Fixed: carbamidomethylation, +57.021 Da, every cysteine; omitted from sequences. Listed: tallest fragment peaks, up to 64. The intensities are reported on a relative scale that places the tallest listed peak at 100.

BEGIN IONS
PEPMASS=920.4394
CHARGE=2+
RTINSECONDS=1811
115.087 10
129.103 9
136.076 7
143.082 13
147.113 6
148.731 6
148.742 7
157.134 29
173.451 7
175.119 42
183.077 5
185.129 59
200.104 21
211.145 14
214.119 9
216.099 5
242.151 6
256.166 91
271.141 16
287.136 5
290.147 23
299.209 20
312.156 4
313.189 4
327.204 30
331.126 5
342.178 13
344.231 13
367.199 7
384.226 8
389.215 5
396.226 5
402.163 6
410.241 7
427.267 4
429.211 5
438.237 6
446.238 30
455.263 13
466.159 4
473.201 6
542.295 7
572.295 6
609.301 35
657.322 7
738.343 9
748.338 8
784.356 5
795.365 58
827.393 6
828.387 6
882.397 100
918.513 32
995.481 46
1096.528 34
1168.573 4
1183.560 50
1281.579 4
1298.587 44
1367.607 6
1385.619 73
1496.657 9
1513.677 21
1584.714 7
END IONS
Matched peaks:
175.119	y1+
290.147	y2+
389.215	y3+
446.238	y4+
609.301	y5+
738.343	y6+
795.365	y7+
882.397	y8+
995.481	y9+
1096.528	y10+
1183.560	y11+
1298.587	y12+
1385.619	y13+
1513.677	y14+
1584.714	y15+
828.387	y16++
185.129	b2+
256.166	b3+
327.204	b4+
455.263	b5+
542.295	b6+
657.322	b7+
429.211	y4-NH3+
1367.607	y13-H2O+
1496.657	y14-NH3+
748.338	y14-H2O++
784.356	y15-NH3++
438.237	b5-NH3+
827.393	b9-H2O+
157.134	a2+
299.209	a4+
427.267	a5+
115.087	internal-AA-CO
143.082	internal-AA
200.104	internal-AQ
214.119	internal-AAA
216.099	internal-QS
271.141	internal-AAQ
287.136	internal-AQS
331.126	internal-QSD
342.178	internal-AAAQ
402.163	internal-AQSD
136.076	Y immonium
What it could be:
#1 LAAAQSDSTLSGEYGVDR, 0.99
PTMs: none; Molecular formula: C76H122N22O31; Theoretical neutral mass: 1838.8646 Da; Precursor error: -0.2 ppm; Intensity explained: 86%; Residues the ladder does not order: L1-A2

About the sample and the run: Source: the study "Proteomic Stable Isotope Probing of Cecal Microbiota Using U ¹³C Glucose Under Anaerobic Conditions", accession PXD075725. Experimental condition: organism: mouse cecal microbiota; treatment: 100% U-13C glucose labelling; medium: deoxygenated M9 medium with 0.3 g/L sodium thioglycolate; setting: anaerobic incubation. Proteins were cut into peptides with trypsin. Peptides were fragmented with HCD and the spectra were recorded on Orbitrap Fusion Lumos.